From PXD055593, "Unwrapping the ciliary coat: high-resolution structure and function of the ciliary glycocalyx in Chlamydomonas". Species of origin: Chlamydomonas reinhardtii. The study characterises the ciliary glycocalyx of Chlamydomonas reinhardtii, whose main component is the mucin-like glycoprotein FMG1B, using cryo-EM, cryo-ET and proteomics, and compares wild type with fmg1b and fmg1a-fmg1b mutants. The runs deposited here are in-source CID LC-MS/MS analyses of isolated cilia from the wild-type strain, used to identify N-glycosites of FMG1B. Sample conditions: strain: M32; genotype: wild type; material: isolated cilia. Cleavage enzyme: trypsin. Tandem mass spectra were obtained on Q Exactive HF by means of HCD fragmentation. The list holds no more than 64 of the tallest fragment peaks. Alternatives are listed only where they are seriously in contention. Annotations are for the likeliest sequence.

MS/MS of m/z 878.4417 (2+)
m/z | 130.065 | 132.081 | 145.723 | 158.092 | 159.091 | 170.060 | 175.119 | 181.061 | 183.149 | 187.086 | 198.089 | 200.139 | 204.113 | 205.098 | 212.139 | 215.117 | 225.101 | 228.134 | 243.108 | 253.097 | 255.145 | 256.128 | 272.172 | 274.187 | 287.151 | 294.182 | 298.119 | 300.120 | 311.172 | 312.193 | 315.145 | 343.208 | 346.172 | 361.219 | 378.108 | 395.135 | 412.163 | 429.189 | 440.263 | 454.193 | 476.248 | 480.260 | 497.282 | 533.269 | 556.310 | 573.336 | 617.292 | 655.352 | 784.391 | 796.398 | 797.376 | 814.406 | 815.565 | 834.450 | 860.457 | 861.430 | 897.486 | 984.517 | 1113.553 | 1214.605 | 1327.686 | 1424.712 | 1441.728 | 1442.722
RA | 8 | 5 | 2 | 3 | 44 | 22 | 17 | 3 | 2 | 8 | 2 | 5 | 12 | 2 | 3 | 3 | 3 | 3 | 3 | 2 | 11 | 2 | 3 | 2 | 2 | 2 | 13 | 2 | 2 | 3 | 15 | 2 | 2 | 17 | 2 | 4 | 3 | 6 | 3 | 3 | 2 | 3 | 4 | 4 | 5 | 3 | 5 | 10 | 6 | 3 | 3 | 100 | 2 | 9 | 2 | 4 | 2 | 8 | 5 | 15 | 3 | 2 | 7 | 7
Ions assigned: 175.119 y1 +R; 272.172 y2 +P; 343.208 y3 +A; 440.263 y4 +P; 497.282 y5 +G; 655.352 y7 +GT; 784.391 y8 +E; 897.486 y9 +I; 984.517 y10 +S; 1113.553 y11 +E; 1214.605 y12 +T; 1327.686 y13 +I; 1441.728 y14 +N; 315.145 b2 +WQ; 429.189 b3 +N; 158.092 y1-NH3; 255.145 y2-NH3; 480.260 y5-NH3; 1424.712 y14-NH3; 298.119 b2-NH3; 412.163 b3-NH3; 287.151 a2; 200.139 int(NI-CO); 228.134 int(NI); 243.108 int(QN); 256.128 int(TGP); 159.091 immonium W; 1442.722 y14 isotope
Proposed peptides:
1) WQNITESIEGTGPAPR	near certain
Modified residues: none
Calculated mass: 1754.8588 Da
Share of listed intensity explained: 45%
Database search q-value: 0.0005
Measured neutral mass: 1754.869 Da
Residues whose order the peaks leave open: W1-Q2, G10-T11